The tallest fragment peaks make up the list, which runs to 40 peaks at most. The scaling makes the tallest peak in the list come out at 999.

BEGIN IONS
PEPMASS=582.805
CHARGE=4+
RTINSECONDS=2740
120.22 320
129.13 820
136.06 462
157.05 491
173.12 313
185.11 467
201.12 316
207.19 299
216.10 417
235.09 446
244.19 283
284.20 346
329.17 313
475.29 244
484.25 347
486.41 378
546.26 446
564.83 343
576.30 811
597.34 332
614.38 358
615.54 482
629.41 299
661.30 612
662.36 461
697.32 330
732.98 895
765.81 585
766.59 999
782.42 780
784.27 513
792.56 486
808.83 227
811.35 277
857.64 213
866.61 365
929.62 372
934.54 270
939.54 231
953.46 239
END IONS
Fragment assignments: 284.20 y2 | 207.19 y3++ | 484.25 y4 | 597.34 y5 | 546.26 y10++ | 614.38 y11++ | 792.56 y14++ | 244.19 b2 | 866.61 b15++ | 129.13 y1-H2O | 216.10 a2 | 329.17 a3 | 857.64 b15-H2O++ or y15-NH3++ | 120.22 imm(F)
Leading candidate: KDIIKFLQDHGSDSFLAEHK
Confidence: firm
Protein match: Peptidyl-prolyl cis-trans isomerase FKBP3 (Fkbp3, Q62446)
Organism: Mus musculus

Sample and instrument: The sample derives from Mus musculus. The study examines the order of chromatin and transcription changes during X chromosome loss of activity, induced by doxycycline-driven Xist expression in female mouse embryonic stem cells. To find HDAC3 interaction partners, anti-FLAG immunoprecipitations from endogenously 3xFLAG-tagged HDAC3 cells were compared with untagged parental cells by label-free mass spectrometry, in five replicates each. Recorded for this sample: strain: TX1072 female embryonic stem cell line or derived clone; material: embryonic stem cell nuclear extract; extract: anti-FLAG immunoprecipitation, on-bead digest. Enzyme: trypsin. Acquisition: HCD on Orbitrap Fusion. Expect fragment mass errors of up to 0.5 m/z.